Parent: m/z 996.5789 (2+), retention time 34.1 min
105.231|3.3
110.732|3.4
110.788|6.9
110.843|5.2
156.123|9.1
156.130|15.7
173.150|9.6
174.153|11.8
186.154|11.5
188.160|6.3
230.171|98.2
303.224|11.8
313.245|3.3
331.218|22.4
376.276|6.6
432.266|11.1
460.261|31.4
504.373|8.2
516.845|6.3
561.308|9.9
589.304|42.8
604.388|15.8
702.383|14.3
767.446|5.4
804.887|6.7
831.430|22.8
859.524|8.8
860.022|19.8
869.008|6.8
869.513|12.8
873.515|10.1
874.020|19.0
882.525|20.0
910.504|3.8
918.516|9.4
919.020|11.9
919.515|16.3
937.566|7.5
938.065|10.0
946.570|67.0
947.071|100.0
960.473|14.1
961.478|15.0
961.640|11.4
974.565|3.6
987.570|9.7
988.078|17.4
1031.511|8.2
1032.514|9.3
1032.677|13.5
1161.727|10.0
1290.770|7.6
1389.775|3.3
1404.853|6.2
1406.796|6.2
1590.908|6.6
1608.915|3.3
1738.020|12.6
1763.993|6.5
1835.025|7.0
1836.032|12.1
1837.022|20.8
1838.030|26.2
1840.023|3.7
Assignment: [TMT6plex]-TEELEEAK[TMT6plex]K[Succinyl]K[TMT6plex] (confidence 90%)
Modifications: a TMT 6/10/11-plex tag on the N-terminus, a TMT 6/10/11-plex tag on K8, succinylation on K9 and a TMT 6/10/11-plex tag on K10
Theoretical neutral mass: 1991.1395 Da
Mass error: +1.9 ppm
Bonds covered: 9 of 9
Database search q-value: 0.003
Neutral mass: 1991.143 Da
Order not shown by the fragments: none
Annotation:
  376.276 y1+
  604.388 y2+
  961.640 y3+
  1032.677 y4+
  1161.727 y5+
  1290.770 y6+
  331.218 b1+
  460.261 b2+
  589.304 b3+
  702.383 b4+
  831.430 b5+
  960.473 b6+
  1031.511 b7+
  303.224 a1+
  432.266 a2+
  561.308 a3+
  987.570 p-H2O++
  230.171 cleaved tag
  961.478 b6+ 13C
  988.078 p-H2O++ 13C
  1032.514 b7+ 13C

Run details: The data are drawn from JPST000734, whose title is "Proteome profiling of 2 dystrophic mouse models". The sample comes from Mus musculus. Experimental condition: strain: C57BL/6 background; material: tibialis anterior muscle; health: mixed: healthy and Duchenne muscular dystrophy models; time: 16 weeks of age; multiplexed genotypes: wild type, mdx, mdx52 (3 mice each); fraction: IEF fraction 40. Proteolysis: trypsin. Measured on Q Exactive (HCD).